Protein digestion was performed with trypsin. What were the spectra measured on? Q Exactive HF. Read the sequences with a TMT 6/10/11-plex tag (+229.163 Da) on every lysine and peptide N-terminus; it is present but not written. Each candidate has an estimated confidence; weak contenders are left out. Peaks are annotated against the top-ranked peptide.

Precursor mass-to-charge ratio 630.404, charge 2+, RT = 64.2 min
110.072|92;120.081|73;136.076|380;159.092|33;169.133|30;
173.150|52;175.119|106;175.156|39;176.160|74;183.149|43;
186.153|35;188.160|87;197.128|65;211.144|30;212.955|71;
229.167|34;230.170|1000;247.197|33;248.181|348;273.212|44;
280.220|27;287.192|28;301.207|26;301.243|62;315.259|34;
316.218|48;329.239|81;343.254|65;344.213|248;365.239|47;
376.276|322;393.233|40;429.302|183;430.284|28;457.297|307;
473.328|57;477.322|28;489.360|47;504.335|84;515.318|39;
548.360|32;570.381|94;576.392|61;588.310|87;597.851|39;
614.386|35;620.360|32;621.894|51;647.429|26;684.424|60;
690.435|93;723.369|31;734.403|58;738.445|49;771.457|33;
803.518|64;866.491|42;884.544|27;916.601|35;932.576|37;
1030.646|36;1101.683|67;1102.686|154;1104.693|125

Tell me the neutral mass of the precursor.
1258.793 Da. Working: subtract the proton mass 1.00728 from the m/z, then multiply by 2.

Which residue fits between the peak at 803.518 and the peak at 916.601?
A difference of 113.083 is observed; it matches leucine or isoleucine (L/I), residue mass 113.084.

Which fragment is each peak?
376.28 is y1, 489.36 is y2, 576.39 is y3, 690.44 is y4, 803.52 is y5, 916.60 is y6, 344.21 is b1, 457.30 is b2, 570.38 is b3, 684.42 is b4, 771.46 is b5, 884.54 is b6, 316.22 is a1, 429.30 is a2, 621.89 is prec-NH3^2, 230.17 is intact tag

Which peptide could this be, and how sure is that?
NLLNSLK
Match confidence: firm

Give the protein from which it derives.
Titin (TTN, A0A5F5PKC5), residues 15844 to 15850; the same sequence is also encoded elsewhere (other genes: 2).

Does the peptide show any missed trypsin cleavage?
There are none.

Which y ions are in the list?
y1, y2, y3, y4, y5 and y6.